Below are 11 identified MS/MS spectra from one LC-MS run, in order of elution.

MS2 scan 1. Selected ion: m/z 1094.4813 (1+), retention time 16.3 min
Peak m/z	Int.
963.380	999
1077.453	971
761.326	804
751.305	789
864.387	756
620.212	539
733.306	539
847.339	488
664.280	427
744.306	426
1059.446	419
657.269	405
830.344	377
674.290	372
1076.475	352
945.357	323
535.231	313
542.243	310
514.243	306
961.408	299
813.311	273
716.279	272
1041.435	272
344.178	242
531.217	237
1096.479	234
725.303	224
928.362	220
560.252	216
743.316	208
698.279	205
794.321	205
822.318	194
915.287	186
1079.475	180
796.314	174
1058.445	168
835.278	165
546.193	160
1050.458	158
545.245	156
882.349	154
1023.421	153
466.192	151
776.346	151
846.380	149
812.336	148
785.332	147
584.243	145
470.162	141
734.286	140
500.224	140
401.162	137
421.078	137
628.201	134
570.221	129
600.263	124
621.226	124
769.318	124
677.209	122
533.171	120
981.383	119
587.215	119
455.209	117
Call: TEISENSSDL
ID confidence: 0.99
Runners-up: none found
Calculated monoisotopic mass: 1093.4775 Da
Fragment assignments:
y(5) 535.23
y(6) 664.28
y(7) 751.31
y(8) 864.39
b(3) 344.18
b(5) 560.25
b(6) 674.29
b(7) 761.33
b(9) 963.38
y(7)-17 734.29
y(8)-18 846.38
b(5)-18 542.24
b(6)-17 657.27
b(7)-18 743.32
b(7)-17 744.31
b(8)-18 830.34
precursor-18 1076.48
precursor-17 1077.45

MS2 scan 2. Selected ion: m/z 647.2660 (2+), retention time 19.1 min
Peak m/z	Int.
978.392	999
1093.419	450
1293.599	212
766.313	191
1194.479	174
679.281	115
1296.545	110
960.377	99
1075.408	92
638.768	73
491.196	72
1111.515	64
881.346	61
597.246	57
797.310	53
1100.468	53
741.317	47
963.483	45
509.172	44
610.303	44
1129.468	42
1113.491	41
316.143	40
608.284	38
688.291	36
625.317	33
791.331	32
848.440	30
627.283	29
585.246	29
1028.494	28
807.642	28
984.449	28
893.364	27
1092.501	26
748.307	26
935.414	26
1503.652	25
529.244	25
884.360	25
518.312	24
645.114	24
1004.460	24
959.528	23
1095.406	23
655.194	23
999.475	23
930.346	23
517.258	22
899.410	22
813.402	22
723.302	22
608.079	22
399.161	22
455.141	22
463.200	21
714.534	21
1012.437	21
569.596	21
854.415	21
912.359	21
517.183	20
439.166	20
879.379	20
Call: VTDPDSGLCSHY
ID confidence: 0.99
Runners-up: none found
Calculated monoisotopic mass: 1292.5343 Da
Fragment assignments:
y(4) 509.17
y(6) 679.28
y(7) 766.31
y(8) 881.35
y(9) 978.39
y(10) 1093.42
y(11) 1194.48
b(3) 316.14
y(7)-18 748.31
y(9)-18 960.38
y(10)-18 1075.41
b(6)-18 597.25
precursor-17^2+ 638.77

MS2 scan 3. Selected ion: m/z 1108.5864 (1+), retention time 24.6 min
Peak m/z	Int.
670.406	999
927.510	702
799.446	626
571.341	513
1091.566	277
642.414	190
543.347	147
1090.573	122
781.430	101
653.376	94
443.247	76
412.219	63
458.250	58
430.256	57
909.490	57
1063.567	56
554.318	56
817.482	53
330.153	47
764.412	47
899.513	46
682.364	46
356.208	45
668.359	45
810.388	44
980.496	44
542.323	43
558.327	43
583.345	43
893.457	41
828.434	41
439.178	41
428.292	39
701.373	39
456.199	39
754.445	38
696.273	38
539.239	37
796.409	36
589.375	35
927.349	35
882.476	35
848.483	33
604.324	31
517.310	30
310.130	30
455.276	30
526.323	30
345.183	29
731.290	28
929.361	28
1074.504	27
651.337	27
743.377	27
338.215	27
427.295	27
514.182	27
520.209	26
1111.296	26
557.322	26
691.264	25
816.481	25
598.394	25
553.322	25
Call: KSELLVEQY
ID confidence: 0.99
Runners-up: none found
Calculated monoisotopic mass: 1107.5812 Da
Fragment assignments:
y(2) 310.13
y(3) 439.18
y(5) 651.34
y(6) 764.41
y(7) 893.46
y(8) 980.50
b(3) 345.18
b(4) 458.25
b(5) 571.34
b(6) 670.41
b(7) 799.45
b(8) 927.51
b(5)-18 553.32
b(5)-17 554.32
b(6)-17 653.38
b(7)-18 781.43
b(8)-18 909.49
a(4) 430.26
a(5) 543.35
a(6) 642.41
a(8) 899.51
precursor-18 1090.57
precursor-17 1091.57
internal-SELL 443.25
internal-ELLV 455.28

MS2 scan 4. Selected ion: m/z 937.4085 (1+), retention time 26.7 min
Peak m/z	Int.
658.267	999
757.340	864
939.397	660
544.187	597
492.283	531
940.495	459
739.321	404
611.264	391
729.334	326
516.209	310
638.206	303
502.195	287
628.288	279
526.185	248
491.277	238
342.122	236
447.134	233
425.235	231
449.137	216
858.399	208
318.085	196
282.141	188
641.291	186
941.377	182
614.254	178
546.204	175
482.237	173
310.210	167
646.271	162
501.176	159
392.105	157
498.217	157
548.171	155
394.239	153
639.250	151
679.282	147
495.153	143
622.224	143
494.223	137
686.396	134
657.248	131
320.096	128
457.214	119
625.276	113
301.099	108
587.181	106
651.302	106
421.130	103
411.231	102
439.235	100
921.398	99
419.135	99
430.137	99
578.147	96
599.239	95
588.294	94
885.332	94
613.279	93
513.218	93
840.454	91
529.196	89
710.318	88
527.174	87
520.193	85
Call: DSDEPLVY
ID confidence: 0.85
Runners-up: something unlisted (confidence 0.15)
Calculated monoisotopic mass: 936.4076 Da
Fragment assignments:
y(3) 394.24
y(4) 491.28
b(3) 318.09
b(4) 447.13
b(5) 544.19
b(6) 657.25
b(5)-18 526.19
b(6)-18 639.25
a(4) 419.14

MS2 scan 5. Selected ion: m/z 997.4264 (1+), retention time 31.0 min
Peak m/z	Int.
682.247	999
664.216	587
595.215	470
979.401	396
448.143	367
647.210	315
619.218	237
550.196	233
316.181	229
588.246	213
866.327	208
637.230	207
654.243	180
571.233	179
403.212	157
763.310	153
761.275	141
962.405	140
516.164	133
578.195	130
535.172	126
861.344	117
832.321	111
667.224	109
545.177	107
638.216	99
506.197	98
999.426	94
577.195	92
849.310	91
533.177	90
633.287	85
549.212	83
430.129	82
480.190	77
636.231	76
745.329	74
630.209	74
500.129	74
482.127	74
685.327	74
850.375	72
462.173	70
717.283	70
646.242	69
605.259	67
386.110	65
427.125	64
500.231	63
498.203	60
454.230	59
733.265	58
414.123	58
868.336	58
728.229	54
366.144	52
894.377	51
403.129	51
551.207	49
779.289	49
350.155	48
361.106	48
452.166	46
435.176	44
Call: FSMNDSPSL
ID confidence: 0.99
Runners-up: none found
Calculated monoisotopic mass: 996.4222 Da
Fragment assignments:
y(3) 316.18
y(4) 403.21
y(7) 763.31
y(8) 850.38
b(3) 366.14
b(4) 480.19
b(5) 595.22
b(6) 682.25
b(7) 779.29
b(8) 866.33
y(5)-18 500.23
y(7)-18 745.33
y(8)-18 832.32
b(4)-18 462.17
b(5)-18 577.20
b(5)-17 578.20
b(6)-18 664.22
b(7)-18 761.28
b(8)-17 849.31
a(6) 654.24
precursor-18 979.40
internal-SMND 448.14

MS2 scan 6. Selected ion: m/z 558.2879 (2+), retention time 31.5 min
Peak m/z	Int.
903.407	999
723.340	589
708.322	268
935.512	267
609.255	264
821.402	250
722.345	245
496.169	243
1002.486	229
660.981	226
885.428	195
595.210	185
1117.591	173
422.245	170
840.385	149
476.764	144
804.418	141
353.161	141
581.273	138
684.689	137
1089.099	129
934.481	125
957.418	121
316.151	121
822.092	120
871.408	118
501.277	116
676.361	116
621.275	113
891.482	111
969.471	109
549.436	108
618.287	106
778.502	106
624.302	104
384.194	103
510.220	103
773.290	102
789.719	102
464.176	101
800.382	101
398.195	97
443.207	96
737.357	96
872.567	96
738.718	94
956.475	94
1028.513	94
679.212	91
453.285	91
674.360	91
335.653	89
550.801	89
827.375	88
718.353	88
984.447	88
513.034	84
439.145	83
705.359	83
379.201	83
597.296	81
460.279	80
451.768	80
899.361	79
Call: LVDDAHGLLY
ID confidence: 0.99
Runners-up: none found
Calculated monoisotopic mass: 1114.5659 Da
Fragment assignments:
y(8) 903.41
b(4) 443.21
b(7) 708.32
b(8) 821.40
b(9) 934.48
internal-AHGL 379.20
internal-DDAH 439.15

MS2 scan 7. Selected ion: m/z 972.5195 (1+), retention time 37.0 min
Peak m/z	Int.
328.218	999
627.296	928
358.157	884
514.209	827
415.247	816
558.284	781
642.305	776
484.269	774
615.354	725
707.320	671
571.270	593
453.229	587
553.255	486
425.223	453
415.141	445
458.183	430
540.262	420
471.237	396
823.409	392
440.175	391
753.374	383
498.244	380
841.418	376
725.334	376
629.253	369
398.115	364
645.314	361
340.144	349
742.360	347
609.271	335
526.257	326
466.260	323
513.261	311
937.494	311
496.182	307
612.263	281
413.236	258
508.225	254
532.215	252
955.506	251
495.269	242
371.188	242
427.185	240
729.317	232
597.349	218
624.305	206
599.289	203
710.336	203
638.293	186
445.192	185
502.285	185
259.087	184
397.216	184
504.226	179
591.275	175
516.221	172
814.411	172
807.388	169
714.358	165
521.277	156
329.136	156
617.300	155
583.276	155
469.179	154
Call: EEVISSPVL
ID confidence: 0.99
Runners-up: none found
Calculated monoisotopic mass: 971.5175 Da
Fragment assignments:
y(3) 328.22
y(4) 415.25
y(5) 502.29
y(6) 615.35
b(2) 259.09
b(3) 358.16
b(4) 471.24
b(5) 558.28
b(6) 645.31
b(7) 742.36
b(8) 841.42
y(5)-18 484.27
y(6)-18 597.35
b(4)-18 453.23
b(5)-18 540.26
b(6)-18 627.30
b(8)-18 823.41
a(6) 617.30
a(7) 714.36
precursor-17 955.51
internal-SSPV 371.19

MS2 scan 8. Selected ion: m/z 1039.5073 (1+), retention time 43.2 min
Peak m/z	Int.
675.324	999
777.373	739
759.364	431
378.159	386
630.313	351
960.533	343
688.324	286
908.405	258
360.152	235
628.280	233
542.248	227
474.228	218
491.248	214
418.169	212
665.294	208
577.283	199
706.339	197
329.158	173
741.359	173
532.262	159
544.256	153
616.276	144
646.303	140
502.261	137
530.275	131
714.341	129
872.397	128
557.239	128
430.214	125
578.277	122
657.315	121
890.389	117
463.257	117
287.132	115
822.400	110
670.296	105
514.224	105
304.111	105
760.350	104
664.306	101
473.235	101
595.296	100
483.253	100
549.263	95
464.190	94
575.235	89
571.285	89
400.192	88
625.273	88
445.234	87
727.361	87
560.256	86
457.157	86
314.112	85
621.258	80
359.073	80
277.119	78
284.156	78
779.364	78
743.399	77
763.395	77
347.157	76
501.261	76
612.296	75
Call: FETISQAML
ID confidence: 0.99
Runners-up: none found
Calculated monoisotopic mass: 1038.5056 Da
Fragment assignments:
y(5) 549.26
y(7) 763.40
b(2) 277.12
b(3) 378.16
b(4) 491.25
b(5) 578.28
b(6) 706.34
b(7) 777.37
b(8) 908.41
b(4)-18 473.24
b(5)-18 560.26
b(6)-18 688.32
b(7)-18 759.36
b(7)-17 760.35
b(8)-18 890.39
a(4) 463.26
internal-SQA 287.13
internal-SQAM 418.17

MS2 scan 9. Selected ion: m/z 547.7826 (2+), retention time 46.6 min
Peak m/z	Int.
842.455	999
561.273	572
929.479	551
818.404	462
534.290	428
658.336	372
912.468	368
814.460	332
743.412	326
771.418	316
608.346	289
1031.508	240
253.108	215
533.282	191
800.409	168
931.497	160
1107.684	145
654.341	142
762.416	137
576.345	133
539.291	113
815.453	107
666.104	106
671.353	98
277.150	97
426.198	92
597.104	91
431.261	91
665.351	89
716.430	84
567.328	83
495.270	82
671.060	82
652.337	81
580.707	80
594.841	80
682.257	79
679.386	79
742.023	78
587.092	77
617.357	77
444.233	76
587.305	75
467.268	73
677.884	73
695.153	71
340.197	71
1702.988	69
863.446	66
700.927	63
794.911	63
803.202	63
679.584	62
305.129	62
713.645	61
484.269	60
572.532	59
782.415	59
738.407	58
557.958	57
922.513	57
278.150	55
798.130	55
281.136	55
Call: YLFHPIASF
ID confidence: 0.99
Runners-up: none found
Calculated monoisotopic mass: 1093.5597 Da
Fragment assignments:
y(2) 253.11
y(5) 534.29
y(6) 671.35
y(7) 818.40
y(8) 931.50
b(2) 277.15
b(4) 561.27
b(4)^2+ 281.14
b(5) 658.34
b(6) 771.42
b(7) 842.46
b(8) 929.48
y(7)-18 800.41
a(4) 533.28
a(6) 743.41
a(7) 814.46
precursor-17^2+ 539.29
internal-LFHP 495.27
a(7) isotope 815.45

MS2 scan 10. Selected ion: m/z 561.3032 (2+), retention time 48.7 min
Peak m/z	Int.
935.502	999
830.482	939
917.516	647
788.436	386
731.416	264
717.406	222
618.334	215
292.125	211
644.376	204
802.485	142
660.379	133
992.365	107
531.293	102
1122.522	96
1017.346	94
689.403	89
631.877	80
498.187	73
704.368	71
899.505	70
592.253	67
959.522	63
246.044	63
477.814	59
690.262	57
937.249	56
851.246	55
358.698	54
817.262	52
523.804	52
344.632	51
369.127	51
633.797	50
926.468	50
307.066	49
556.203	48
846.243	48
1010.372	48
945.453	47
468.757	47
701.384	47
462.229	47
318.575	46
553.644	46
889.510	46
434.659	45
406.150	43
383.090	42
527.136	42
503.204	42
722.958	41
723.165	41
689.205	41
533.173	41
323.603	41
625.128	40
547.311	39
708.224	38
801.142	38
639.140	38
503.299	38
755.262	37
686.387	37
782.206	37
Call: SVFQRVLSW
ID confidence: 0.99
Runners-up: none found
Calculated monoisotopic mass: 1120.6029 Da
Fragment assignments:
y(2) 292.13
y(5) 660.38
y(6) 788.44
y(7) 935.50
b(4) 462.23
b(5) 618.33
b(6) 717.41
b(7) 830.48
b(8) 917.52
b(8)-18 899.51
a(6) 689.40
a(7) 802.49
a(8) 889.51
internal-VFQR 531.29

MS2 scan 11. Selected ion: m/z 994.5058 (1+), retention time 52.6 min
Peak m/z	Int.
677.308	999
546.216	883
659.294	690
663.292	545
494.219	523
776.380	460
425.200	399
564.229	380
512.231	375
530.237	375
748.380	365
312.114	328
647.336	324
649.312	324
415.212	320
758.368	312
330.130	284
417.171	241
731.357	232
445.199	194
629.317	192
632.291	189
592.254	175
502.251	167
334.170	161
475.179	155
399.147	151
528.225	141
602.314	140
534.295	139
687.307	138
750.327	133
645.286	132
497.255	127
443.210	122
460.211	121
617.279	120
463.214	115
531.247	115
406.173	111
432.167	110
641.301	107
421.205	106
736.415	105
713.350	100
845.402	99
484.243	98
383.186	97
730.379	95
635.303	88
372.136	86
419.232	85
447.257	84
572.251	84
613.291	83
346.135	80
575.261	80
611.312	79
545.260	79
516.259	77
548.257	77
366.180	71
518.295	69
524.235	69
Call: EEALSFVSL
ID confidence: 0.99
Runners-up: none found
Calculated monoisotopic mass: 993.5019 Da
Fragment assignments:
y(7) 736.42
b(3) 330.13
b(4) 443.21
b(5) 530.24
b(6) 677.31
b(7) 776.38
y(4)-18 447.26
y(5)-18 534.30
b(4)-18 425.20
b(5)-18 512.23
b(6)-18 659.29
b(7)-18 758.37
b(8)-18 845.40
a(4) 415.21
a(5) 502.25
a(6) 649.31
a(7) 748.38
internal-SFV 334.17
internal-ALSF 419.23
internal-SFVS 421.21
b(5) isotope 531.25

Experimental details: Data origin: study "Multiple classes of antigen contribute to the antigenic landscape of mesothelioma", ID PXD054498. The material is from Homo sapiens. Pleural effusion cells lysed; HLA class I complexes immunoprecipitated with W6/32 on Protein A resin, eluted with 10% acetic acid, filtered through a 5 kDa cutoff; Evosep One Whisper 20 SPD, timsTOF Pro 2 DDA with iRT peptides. Sample details: material: pleural effusion cells; clinical group: epithelioid malignant pleural mesothelioma; extract: HLA class I peptides (W6/32 immunoprecipitation). Prep note: protease digestion skipped. MS used: Bruker Daltonics timsTOF series.